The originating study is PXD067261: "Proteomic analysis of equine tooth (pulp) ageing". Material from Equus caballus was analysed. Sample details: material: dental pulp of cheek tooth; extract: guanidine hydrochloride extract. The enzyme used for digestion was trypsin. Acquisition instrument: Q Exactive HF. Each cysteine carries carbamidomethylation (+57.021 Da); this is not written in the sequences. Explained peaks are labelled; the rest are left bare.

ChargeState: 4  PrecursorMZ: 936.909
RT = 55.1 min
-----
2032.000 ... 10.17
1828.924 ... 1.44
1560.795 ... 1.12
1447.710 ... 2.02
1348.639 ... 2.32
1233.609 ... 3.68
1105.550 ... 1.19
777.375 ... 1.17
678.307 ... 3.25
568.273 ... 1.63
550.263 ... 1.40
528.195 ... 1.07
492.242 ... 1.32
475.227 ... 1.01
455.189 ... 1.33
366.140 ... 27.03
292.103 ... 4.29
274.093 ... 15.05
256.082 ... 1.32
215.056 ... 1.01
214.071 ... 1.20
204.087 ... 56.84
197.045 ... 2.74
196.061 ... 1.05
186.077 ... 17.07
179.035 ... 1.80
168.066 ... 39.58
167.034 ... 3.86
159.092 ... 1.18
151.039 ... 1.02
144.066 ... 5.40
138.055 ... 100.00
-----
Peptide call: no reliable match
Precursor neutral mass: 3743.607 Da